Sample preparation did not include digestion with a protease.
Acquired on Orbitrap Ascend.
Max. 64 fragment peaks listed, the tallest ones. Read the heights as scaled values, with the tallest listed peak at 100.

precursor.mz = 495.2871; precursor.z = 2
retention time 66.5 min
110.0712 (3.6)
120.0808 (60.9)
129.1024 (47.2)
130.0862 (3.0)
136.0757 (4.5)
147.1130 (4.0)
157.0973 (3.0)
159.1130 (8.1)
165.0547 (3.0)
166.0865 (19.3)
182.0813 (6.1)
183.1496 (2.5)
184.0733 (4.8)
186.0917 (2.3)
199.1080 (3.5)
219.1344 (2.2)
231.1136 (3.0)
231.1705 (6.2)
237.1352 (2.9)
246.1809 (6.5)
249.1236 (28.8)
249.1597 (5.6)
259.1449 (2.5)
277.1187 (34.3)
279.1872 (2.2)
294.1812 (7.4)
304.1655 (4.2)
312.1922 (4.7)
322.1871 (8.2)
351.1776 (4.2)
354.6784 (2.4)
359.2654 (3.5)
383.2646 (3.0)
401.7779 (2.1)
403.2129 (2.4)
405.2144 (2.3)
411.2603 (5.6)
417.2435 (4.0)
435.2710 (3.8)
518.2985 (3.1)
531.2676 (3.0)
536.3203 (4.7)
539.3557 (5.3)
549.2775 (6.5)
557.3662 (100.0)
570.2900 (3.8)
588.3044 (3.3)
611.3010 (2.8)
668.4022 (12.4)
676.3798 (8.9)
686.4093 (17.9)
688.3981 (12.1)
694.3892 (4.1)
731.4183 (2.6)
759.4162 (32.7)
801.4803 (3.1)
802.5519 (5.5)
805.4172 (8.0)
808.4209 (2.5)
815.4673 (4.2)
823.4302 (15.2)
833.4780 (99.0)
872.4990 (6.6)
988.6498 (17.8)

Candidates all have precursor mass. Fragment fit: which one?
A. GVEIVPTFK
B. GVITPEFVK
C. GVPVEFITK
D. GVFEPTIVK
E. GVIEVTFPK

D, which is GVFEPTIVK. Per candidate, the matched b and y ions number 5 for A, 5 for B, 4 for C, 10 for D and 4 for E.

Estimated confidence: very strong, 99%
Assigned peaks:
147.1130  y1
246.1809  y2
359.2654  y3
557.3662  y5
279.1872  y5²⁺
686.4093  y6
833.4780  y7
417.2435  y7²⁺
157.0973  b2
304.1655  b3
130.0862  y1-NH3
539.3557  y5-H2O
668.4022  y6-H2O
815.4673  y7-H2O
129.1024  a2
199.1080  int PT
249.1236  int FE-CO
277.1187  int FE
294.1812  int PTI-H2O
312.1922  int PTI
411.2603  int PTIV
120.0808  imm(F)